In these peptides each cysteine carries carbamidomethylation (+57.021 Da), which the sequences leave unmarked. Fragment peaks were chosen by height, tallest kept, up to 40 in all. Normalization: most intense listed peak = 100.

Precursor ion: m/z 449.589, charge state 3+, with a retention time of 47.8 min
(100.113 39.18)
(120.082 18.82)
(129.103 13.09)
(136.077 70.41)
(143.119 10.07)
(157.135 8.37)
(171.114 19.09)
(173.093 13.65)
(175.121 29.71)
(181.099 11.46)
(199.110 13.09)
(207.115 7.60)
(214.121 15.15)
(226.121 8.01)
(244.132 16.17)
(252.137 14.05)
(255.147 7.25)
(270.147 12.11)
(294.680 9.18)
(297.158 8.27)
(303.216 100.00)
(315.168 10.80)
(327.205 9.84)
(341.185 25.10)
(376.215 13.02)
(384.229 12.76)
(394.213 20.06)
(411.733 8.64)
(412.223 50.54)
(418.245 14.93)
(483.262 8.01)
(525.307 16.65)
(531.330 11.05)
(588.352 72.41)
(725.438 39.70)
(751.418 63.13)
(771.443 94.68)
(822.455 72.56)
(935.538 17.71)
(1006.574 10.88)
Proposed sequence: PTAAAIAYGLDKR
P(correct): 99%
Calculated mass: 1345.7354 Da
Cleavages seen: 11 of 12
Species: Homo sapiens
Labelled peaks: 136.077 [immonium Y] | 171.114 [a2] | 173.093 [int TA] | 175.121 [y1] | 181.099 [b2-H2O] | 199.110 [b2] | 214.121 [int AAA] | 244.132 [int DK] | 252.137 [b3-H2O] | 270.147 [b3] | 294.680 [y5 2+] | 303.216 [y2] | 315.168 [int TAAA] | 327.205 [int AAAI] | 341.185 [b4] | 376.215 [y6 2+] | 384.229 [a5] | 394.213 [b5-H2O] | 411.733 [y7 2+] | 412.223 [b5] | 418.245 [y3] | 525.307 [b6] | 531.330 [y4] | 588.352 [y5] | 751.418 [y6] | 822.455 [y7] | 935.538 [y8] | 1006.574 [y9]

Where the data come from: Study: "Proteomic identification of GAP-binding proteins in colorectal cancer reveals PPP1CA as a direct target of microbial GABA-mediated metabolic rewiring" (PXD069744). The sample originates from Homo sapiens. The sample: strain: RKO; material: cell lysate; health: colorectal cancer; treatment: glyceraldehyde 3-phosphate. Peptides were generated by digestion with trypsin. The measurements used Orbitrap Fusion Lumos as the mass spectrometer and HCD for fragmentation.